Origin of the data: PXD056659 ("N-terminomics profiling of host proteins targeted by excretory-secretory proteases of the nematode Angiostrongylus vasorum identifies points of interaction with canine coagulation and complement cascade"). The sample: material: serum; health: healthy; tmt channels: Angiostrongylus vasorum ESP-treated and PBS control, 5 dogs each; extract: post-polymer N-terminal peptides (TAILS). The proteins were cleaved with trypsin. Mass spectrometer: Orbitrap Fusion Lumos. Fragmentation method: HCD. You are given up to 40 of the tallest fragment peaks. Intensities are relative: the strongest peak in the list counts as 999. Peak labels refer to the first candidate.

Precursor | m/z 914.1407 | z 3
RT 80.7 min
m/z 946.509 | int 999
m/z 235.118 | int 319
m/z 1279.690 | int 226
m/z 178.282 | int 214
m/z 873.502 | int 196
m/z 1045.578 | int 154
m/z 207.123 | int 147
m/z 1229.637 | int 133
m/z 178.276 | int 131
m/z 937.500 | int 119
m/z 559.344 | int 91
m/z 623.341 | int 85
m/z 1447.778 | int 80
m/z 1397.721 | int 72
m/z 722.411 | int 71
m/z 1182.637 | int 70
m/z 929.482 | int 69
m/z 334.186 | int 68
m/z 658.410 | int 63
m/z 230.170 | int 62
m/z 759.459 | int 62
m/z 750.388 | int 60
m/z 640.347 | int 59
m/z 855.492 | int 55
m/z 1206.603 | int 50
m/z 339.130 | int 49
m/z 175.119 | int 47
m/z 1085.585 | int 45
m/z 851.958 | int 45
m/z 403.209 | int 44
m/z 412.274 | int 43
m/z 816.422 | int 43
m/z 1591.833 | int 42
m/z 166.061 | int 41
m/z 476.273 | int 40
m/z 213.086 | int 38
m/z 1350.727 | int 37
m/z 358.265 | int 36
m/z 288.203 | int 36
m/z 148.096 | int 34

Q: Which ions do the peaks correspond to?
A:
mz,ion
175.119,y1+
750.388,y6+
946.509,y8+
1045.578,y9+
1182.637,y10+
1279.690,y11+
640.347,y11++
1350.727,y12+
1447.778,y13+
1591.833,y15+
476.273,b2+
623.341,b3+
722.411,b4+
937.500,b6+
1206.603,b9+
929.482,y8-NH3+
412.274,b2-CH4SO+
559.344,b3-CH4SO+
658.410,b4-CH4SO+
759.459,b5-CH4SO+
873.502,b6-CH4SO+
1085.585,b8-CH4SO+
1229.637,b10-CH4SO+
1397.721,b12-CH4SO+
207.123,internal PH-CO
213.086,internal PD
235.118,internal PH
334.186,internal PHV
403.209,internal PAPH
230.170,intact tag

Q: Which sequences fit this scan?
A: [TMT6plex]-M[Oxidation]VFVTNPDGSPAPHVPVGIQNYR (almost certain, 99%)

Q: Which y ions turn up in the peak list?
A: y1, y6, y8, y9, y10, y11, y12, y13 and y15.

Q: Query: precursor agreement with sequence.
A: Against the calculated m/z of 914.1408, the error is -0.1 ppm.

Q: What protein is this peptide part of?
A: Complement C3 (C3, A0A8C0NYP3, Canis lupus), residues 422 to 444.